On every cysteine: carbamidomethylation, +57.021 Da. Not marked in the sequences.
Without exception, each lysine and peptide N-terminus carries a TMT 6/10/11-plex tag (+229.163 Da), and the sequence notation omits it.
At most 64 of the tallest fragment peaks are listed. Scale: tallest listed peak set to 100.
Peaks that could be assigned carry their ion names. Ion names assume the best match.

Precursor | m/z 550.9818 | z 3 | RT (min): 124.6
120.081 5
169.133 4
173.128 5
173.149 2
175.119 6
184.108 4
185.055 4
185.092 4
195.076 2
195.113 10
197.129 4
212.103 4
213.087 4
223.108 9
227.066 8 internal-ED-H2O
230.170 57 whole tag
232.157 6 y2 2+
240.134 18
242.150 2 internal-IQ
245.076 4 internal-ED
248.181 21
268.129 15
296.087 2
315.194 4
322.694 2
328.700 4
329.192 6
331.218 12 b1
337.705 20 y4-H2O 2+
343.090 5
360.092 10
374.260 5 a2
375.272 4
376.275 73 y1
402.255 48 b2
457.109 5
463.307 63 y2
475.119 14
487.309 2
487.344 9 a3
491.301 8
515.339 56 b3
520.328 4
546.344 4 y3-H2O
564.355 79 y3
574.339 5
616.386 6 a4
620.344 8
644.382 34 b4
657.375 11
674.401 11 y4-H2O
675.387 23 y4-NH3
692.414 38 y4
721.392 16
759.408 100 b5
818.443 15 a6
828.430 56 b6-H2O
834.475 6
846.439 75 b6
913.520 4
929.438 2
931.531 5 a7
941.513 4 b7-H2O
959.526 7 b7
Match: TAIEDSIQTSK (confidence 99%)
Formula: C65[13C]8H125N15[15N]2O25
Matched intensity: 77%
Bond coverage: 10 of 10
Taxon: Homo sapiens
Order not fixed by the main ion series: none

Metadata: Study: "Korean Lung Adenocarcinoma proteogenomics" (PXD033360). Derived from Homo sapiens. The sample: material: lung tissue; clinical group: never-smoker lung adenocarcinoma without EGFR or ALK alteration; extract: tryptic peptides, high-pH reversed-phase fraction, global proteome; fraction: 9. The proteins had been digested by trypsin. The fragmentation method was HCD, and the measurements were made on Q Exactive.